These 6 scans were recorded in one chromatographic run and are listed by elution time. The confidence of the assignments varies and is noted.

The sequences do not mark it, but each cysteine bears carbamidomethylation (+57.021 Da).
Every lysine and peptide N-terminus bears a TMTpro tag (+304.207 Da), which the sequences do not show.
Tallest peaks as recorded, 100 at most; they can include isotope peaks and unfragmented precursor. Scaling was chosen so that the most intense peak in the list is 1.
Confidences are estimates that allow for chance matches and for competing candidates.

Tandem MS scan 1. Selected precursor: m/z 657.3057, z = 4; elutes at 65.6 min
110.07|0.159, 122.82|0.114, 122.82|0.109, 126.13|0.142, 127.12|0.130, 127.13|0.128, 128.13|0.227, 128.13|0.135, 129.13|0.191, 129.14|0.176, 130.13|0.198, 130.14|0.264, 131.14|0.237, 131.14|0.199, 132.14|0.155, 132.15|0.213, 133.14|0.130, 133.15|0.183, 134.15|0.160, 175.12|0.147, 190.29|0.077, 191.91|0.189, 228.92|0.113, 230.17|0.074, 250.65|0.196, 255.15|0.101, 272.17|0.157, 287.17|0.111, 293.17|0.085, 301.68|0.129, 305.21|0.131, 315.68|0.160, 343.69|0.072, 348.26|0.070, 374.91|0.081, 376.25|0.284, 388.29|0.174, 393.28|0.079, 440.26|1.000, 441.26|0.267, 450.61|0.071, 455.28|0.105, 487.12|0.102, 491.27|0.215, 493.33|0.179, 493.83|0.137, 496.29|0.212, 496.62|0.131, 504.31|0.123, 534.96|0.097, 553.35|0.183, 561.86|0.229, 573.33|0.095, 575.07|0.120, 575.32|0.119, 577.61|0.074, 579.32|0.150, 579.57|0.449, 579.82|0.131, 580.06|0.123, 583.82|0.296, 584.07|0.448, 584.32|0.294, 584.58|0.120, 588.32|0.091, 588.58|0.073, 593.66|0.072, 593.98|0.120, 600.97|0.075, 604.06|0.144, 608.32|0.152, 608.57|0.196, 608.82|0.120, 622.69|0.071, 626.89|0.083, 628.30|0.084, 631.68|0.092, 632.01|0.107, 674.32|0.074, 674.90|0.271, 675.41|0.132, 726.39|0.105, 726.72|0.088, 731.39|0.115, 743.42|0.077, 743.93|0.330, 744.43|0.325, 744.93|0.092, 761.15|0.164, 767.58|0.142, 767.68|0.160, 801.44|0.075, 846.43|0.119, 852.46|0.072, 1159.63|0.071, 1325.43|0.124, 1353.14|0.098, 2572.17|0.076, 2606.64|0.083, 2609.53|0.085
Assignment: AQS[Phospho]GTDS[Phospho]S[Phospho]PEHKIPAPR
Estimated probability: 0.98
Elemental formula: C90[13C]14H173N26[15N]4O42P3 | Theoretical neutral mass: 2625.1888 Da | Precursor error: +1.9 ppm | Bonds covered: 9 of 16 | Measured neutral mass: 2625.194 Da | Residues the ladder does not order: S3-S8, P9-E10, P14-A15
Ion assignments: 110.07 imm(H), 126.13 reporter ion, 127.12 reporter ion, 127.13 reporter ion, 128.13 reporter ion, 128.13 reporter ion, 129.13 reporter ion, 129.14 reporter ion, 130.13 reporter ion, 130.14 reporter ion, 131.14 reporter ion, 131.14 reporter ion, 132.14 reporter ion, 132.15 reporter ion, 133.14 reporter ion, 133.15 reporter ion, 134.15 reporter ion, 175.12 y1+, 255.15 y2-NH3+, 272.17 y2+, 305.21 tag ion, 348.26 a1+, 374.91 y7+++, 376.25 b1+, 440.26 y4+, 441.26 y4+ isotope, 493.33 y6++, 493.83 y6++ isotope, 504.31 b2+, 553.35 y5+, 561.86 y7++, 573.33 b3-H3PO4+, 674.90 y9++, 675.41 y9++ isotope, 731.39 b5-H3PO4+, 846.43 b6-H3PO4+

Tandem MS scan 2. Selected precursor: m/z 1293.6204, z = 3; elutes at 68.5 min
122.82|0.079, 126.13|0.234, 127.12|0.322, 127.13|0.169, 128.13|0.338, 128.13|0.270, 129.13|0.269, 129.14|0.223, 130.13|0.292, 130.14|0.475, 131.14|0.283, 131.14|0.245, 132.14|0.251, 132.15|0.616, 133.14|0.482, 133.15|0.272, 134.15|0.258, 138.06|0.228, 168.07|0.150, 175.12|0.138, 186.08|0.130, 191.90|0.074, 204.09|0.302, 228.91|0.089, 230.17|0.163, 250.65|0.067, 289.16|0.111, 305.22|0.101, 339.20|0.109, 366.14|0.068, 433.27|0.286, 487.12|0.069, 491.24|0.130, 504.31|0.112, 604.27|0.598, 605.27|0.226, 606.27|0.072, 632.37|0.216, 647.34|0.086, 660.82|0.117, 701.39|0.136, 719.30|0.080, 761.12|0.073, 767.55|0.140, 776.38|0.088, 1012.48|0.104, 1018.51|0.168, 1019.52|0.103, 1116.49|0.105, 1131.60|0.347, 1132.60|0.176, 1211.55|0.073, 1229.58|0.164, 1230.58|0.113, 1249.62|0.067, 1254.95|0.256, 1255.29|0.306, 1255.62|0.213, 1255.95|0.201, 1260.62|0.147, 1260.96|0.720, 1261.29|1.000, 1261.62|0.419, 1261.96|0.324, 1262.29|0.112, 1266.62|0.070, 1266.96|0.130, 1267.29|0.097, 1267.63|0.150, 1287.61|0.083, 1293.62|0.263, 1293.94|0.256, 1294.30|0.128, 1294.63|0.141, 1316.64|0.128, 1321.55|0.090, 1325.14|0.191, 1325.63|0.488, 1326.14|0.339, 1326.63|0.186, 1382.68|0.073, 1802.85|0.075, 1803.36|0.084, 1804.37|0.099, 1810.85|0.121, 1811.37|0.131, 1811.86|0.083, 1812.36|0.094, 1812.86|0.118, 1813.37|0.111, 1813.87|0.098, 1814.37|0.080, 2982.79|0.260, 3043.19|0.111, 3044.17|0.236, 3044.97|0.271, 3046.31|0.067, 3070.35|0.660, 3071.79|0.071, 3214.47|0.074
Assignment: QAQS[Phospho]STEIPLQAESGQGTEEEAAKDGEENR as its M+1 isotope
Estimated probability: 0.50
Runners-up: QAQS[Phospho]STEIPLQ[Deamidated]AESGQGTEEEAAKDGEENR [0.25]; QAQSS[Phospho]TEIPLQAESGQGTEEEAAKDGEENR as its M+1 isotope [0.15]; QAQSST[Phospho]EIPLQAESGQGTEEEAAKDGEENR as its M+1 isotope [0.05]
Measured neutral mass: 3877.839 Da (M+1 peak)
Ion assignments, taking the likeliest candidate: 126.13 reporter ion, 127.12 reporter ion, 127.13 reporter ion, 128.13 reporter ion, 128.13 reporter ion, 129.13 reporter ion, 129.14 reporter ion, 130.13 reporter ion, 130.14 reporter ion, 131.14 reporter ion, 131.14 reporter ion, 132.14 reporter ion, 132.15 reporter ion, 133.14 reporter ion, 133.15 reporter ion, 134.15 reporter ion, 175.12 y1+, 289.16 y2+, 305.22 tag ion, 339.20 int(PLQ), 433.27 b1+, 504.31 b2+, 604.27 y5+, 605.27 y5+ isotope, 606.27 y5+ 2nd isotope, 632.37 b3+, 647.34 y9++, 701.39 b4-H3PO4+, 719.30 y6+, 776.38 y11++, 1012.48 y16++, 1018.51 b7-H3PO4+, 1019.52 b7-H3PO4+ isotope, 1116.49 b7+, 1131.60 b8-H3PO4+, 1132.60 b8-H3PO4+ isotope, 1211.55 b8-H2O+, 1229.58 b8+, 1230.58 b8+ isotope, 1260.62 prec-H3PO4+++, 1260.96 prec-H3PO4+++ isotope, 1261.29 prec-H3PO4+++ 2nd isotope, 1261.62 prec-H3PO4+++ 3rd isotope, 1287.61 prec-NH3+++, 1325.14 y22++, 1325.63 y22++ isotope, 1326.14 y22++ 2nd isotope, 1326.63 y22++ 3rd isotope

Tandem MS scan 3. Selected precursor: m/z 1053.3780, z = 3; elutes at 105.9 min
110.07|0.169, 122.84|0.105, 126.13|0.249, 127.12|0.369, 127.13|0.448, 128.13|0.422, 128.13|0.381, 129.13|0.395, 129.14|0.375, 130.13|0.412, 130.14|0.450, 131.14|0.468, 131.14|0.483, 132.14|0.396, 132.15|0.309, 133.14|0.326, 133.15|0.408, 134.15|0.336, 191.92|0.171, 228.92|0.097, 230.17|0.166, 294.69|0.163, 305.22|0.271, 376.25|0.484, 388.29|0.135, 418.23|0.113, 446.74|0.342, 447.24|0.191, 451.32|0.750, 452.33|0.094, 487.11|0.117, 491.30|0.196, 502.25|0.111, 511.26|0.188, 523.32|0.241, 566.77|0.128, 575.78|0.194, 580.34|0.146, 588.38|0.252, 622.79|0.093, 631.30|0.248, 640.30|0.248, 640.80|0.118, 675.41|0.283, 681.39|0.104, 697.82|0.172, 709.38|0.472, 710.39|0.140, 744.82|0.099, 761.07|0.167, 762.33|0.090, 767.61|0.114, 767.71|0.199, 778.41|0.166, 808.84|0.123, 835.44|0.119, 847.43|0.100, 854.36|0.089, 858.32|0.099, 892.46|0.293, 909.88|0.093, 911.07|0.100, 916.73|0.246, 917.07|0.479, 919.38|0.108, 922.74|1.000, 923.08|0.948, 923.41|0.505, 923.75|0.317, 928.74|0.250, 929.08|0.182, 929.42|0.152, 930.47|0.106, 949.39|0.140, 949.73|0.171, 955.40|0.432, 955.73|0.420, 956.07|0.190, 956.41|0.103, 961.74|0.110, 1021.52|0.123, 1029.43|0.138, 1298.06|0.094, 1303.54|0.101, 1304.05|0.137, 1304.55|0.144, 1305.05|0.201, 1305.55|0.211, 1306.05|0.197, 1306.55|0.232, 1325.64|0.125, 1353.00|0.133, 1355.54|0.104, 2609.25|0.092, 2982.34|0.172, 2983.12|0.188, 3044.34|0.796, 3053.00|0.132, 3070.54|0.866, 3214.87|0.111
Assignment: AFGES[Phospho]S[Phospho]T[Phospho]ES[Phospho]DEDEEEGCSHK
Estimated probability: 0.98
Elemental formula: C103[13C]14H182N26[15N]4O61P4S | Theoretical neutral mass: 3157.1084 Da | Precursor error: +1.2 ppm | Bonds covered: 14 of 19 | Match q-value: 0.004 | Measured neutral mass: 3157.112 Da | Residues the ladder does not order: S5-D10
Ion assignments: 110.07 imm(H), 126.13 reporter ion, 127.12 reporter ion, 127.13 reporter ion, 128.13 reporter ion, 128.13 reporter ion, 129.13 reporter ion, 129.14 reporter ion, 130.13 reporter ion, 130.14 reporter ion, 131.14 reporter ion, 131.14 reporter ion, 132.14 reporter ion, 132.15 reporter ion, 133.14 reporter ion, 133.15 reporter ion, 134.15 reporter ion, 294.69 y2++, 305.22 tag ion, 376.25 b1+, 418.23 y4++, 446.74 y5++, 447.24 y5++ isotope, 451.32 y1+, 452.33 y1+ isotope, 502.25 y6-H2O++, 511.26 y6++, 523.32 b2+, 566.77 y7-H2O++, 575.78 y7++, 580.34 b3+, 588.38 y2+, 631.30 y8-H2O++, 640.30 y8++, 640.80 y8++ isotope, 675.41 y3+, 681.39 a4+, 697.82 y9++, 709.38 b4+, 710.39 b4+ isotope, 762.33 y10++, 778.41 b5-H3PO4+, 835.44 y4+, 854.36 y12-H3PO4++, 892.46 y5+, 1021.52 y6+

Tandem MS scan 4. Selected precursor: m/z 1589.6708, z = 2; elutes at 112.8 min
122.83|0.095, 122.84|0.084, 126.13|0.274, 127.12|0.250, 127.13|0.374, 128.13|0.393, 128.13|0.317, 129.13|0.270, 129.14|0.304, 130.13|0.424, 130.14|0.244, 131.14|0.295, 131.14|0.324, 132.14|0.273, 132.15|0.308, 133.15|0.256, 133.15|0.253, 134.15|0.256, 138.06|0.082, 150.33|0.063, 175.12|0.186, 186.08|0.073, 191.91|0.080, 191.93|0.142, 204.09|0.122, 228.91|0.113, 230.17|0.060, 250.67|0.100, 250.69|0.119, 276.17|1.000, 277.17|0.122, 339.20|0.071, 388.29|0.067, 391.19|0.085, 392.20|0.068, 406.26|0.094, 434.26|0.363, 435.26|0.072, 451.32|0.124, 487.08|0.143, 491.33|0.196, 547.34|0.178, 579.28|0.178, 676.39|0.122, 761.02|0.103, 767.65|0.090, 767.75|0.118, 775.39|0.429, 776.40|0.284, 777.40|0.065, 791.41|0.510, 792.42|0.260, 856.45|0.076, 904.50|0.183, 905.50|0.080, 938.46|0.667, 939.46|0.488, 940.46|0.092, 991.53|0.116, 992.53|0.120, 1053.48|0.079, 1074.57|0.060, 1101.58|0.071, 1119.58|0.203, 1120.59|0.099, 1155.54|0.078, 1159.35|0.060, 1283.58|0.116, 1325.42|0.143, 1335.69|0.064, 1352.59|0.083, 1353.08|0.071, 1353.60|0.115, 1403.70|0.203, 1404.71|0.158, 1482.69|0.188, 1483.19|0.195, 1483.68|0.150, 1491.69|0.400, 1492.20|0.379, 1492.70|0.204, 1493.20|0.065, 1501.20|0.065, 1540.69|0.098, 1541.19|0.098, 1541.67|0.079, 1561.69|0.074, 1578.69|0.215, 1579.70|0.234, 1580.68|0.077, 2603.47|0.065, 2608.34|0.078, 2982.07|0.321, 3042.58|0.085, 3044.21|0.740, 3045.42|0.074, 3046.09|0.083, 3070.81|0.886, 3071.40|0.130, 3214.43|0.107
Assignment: EIEDLSQSQS[Phospho]PES[Phospho]ETDYPVSTDTR as its M+1 isotope
Estimated probability: 0.95
Elemental formula: C119[13C]7H200N30[15N]2O59P2 | Theoretical neutral mass: 3176.3284 Da | Bonds covered: 15 of 23 | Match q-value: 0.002 | Measured neutral mass: 3177.327 Da (M+1 peak) | Residues the ladder does not order: S8-S13, E14-T15, P18-V19, S20-T21
Ion assignments: 126.13 reporter ion, 127.12 reporter ion, 127.13 reporter ion, 128.13 reporter ion, 128.13 reporter ion, 129.13 reporter ion, 129.14 reporter ion, 130.13 reporter ion, 130.14 reporter ion, 131.14 reporter ion, 131.14 reporter ion, 132.14 reporter ion, 132.15 reporter ion, 133.15 reporter ion, 133.15 reporter ion, 134.15 reporter ion, 175.12 y1+, 276.17 y2+, 277.17 y2+ isotope, 391.19 y3+, 406.26 a1+, 434.26 b1+, 435.26 b1+ isotope, 547.34 b2+, 579.28 y5+, 676.39 b3+, 775.39 y7+, 776.40 y7+ isotope, 777.40 y7+ 2nd isotope, 791.41 b4+, 792.42 b4+ isotope, 904.50 b5+, 905.50 b5+ isotope, 938.46 y8+, 939.46 y8+ isotope, 940.46 y8+ 2nd isotope, 991.53 b6+, 992.53 b6+ isotope, 1053.48 y9+, 1101.58 b7-H2O+, 1119.58 b7+, 1120.59 b7+ isotope, 1283.58 y11+, 1352.59 y12-H3PO4+, 1353.60 y12-H3PO4+ isotope, 1403.70 b10-H3PO4+, 1404.71 b10-H3PO4+ isotope, 1578.69 y14-H3PO4+, 1579.70 y14-H3PO4+ isotope

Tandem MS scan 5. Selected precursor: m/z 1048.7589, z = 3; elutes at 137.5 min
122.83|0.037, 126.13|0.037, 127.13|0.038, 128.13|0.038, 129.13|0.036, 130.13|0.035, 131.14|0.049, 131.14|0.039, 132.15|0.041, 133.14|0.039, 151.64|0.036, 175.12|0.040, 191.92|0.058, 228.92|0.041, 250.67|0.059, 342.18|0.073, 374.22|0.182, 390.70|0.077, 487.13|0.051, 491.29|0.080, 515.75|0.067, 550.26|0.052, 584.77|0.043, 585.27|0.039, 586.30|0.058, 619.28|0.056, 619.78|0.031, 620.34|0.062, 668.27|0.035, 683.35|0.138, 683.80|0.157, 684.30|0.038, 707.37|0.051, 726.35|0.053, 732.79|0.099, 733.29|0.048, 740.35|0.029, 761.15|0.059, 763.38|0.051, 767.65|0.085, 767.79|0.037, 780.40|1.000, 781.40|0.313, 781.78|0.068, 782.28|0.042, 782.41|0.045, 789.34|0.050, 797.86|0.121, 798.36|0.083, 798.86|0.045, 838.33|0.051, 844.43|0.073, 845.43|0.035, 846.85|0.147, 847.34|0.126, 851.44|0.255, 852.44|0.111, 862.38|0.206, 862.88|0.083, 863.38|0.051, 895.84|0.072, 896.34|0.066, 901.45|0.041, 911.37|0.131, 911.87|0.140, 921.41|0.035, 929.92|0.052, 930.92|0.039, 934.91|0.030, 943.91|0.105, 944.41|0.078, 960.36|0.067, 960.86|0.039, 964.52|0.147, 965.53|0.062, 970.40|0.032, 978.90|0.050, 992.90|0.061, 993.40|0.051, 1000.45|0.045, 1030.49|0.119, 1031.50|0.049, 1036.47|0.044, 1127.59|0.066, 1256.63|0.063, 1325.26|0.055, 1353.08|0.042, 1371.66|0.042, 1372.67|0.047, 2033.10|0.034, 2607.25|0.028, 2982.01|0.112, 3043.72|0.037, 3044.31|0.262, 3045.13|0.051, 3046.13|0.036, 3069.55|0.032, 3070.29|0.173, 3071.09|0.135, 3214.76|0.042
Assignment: WESHGES[Phospho]S[Phospho]S[Phospho]ELDEYLAPPPDAQR
Estimated probability: 0.99
Elemental formula: C120[13C]7H190N31[15N]2O54P3 | Theoretical neutral mass: 3143.2524 Da | Precursor error: +0.8 ppm | Bonds covered: 16 of 22 | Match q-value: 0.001 | Measured neutral mass: 3143.255 Da | Residues the ladder does not order: S7-L11, P19-D20, A21-Q22
Ion assignments: 126.13 reporter ion, 127.13 reporter ion, 128.13 reporter ion, 129.13 reporter ion, 130.13 reporter ion, 131.14 reporter ion, 131.14 reporter ion, 132.15 reporter ion, 133.14 reporter ion, 175.12 y1+, 342.18 y6++, 374.22 y3+, 390.70 y7++, 491.29 b1+, 515.75 b6++, 550.26 b7-H3PO4++, 586.30 y5+, 620.34 b2+, 683.35 y6+, 707.37 b3+, 763.38 y7-NH3+, 780.40 y7+, 781.40 y7+ isotope, 781.78 b10-H3PO4++, 782.28 b10-H3PO4++ isotope, 782.41 y7+ 2nd isotope, 838.33 b11-H3PO4++, 844.43 b4+, 845.43 b4+ isotope, 851.44 y8+, 852.44 y8+ isotope, 895.84 b12-H3PO4++, 896.34 b12-H3PO4++ isotope, 901.45 b5+, 960.36 b13-H3PO4++, 960.86 b13-H3PO4++ isotope, 964.52 y9+, 965.53 y9+ isotope, 1030.49 b6+, 1031.50 b6+ isotope, 1127.59 y10+, 1256.63 y11+, 1371.66 y12+, 1372.67 y12+ isotope

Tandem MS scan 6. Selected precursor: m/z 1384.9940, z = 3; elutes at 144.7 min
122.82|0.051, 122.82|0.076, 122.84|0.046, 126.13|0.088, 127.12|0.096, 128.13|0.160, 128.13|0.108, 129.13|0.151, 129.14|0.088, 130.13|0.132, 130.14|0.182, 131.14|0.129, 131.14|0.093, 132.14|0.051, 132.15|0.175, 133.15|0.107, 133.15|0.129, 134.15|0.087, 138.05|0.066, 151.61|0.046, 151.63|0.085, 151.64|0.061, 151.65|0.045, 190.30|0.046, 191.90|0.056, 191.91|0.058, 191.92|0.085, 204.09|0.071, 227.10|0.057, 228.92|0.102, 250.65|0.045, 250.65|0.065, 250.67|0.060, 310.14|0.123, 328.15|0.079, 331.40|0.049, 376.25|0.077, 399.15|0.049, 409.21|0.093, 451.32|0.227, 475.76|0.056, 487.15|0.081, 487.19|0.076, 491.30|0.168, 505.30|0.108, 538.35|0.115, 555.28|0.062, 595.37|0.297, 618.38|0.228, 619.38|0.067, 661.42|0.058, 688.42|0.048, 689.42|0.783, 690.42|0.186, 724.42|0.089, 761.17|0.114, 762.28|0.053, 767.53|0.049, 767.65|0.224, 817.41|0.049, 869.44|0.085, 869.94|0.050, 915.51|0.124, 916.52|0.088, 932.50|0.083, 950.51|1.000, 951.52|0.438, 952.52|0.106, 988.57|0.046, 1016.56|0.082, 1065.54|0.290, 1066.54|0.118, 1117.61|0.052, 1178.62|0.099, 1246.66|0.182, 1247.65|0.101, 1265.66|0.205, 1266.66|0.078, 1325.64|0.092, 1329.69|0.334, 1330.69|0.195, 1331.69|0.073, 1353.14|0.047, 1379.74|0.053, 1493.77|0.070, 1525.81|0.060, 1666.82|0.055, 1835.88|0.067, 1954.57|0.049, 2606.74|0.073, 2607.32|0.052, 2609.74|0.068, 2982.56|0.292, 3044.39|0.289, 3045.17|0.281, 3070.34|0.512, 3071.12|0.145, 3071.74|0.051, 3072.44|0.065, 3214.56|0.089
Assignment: AELAPETTET[Phospho]PVET[Phospho]PETVQATDLSLN[Deamidated]PEEGSK
Estimated probability: 0.90
Elemental formula: C159[13C]14H282N36[15N]4O72P2 | Theoretical neutral mass: 4151.9461 Da | Precursor error: +3.4 ppm | Bonds covered: 17 of 31 | Measured neutral mass: 4151.960 Da | Residues the ladder does not order: P5-E6, T10-T21, D22-L23, P27-E28
Ion assignments: 126.13 reporter ion, 127.12 reporter ion, 128.13 reporter ion, 128.13 reporter ion, 129.13 reporter ion, 129.14 reporter ion, 130.13 reporter ion, 130.14 reporter ion, 131.14 reporter ion, 131.14 reporter ion, 132.14 reporter ion, 132.15 reporter ion, 133.15 reporter ion, 133.15 reporter ion, 134.15 reporter ion, 227.10 int(PE), 310.14 int(PET-H2O), 328.15 int(PET), 376.25 b1+, 451.32 y1+, 475.76 y6++, 505.30 b2+, 538.35 y2+, 555.28 int(PETVQ), 595.37 y3+, 618.38 b3+, 619.38 b3+ isotope, 661.42 a4+, 689.42 b4+, 690.42 b4+ isotope, 724.42 y4+, 915.51 b6+, 916.52 b6+ isotope, 932.50 y6-H2O+, 950.51 y6+, 951.52 y6+ isotope, 952.52 y6+ 2nd isotope, 988.57 a7+, 1016.56 b7+, 1065.54 y7+, 1066.54 y7+ isotope, 1117.61 b8+, 1178.62 y8+, 1246.66 b9+, 1247.65 b9+ isotope, 1265.66 y9+, 1266.66 y9+ isotope, 1329.69 b10-H3PO4+, 1330.69 b10-H3PO4+ isotope, 1331.69 b10-H3PO4+ 2nd isotope, 1493.77 y11+, 1525.81 b12-H3PO4+, 1835.88 b14-H3PO4+

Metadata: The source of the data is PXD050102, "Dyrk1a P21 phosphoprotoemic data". The sample was taken from Mus musculus. Whole brains snap-frozen, trypsin-digested, fractionated by solid-phase extraction; phosphopeptides enriched by site-specific antibody immunoaffinity (protein A beads); LC-MS/MS on Orbitrap Fusion. Sample conditions: material: whole brain; time: postnatal day 21; extract: phosphopeptide immunoaffinity enrichment. Cleavage enzyme: trypsin. For these measurements the instrument was Orbitrap Fusion and fragmentation was done by HCD.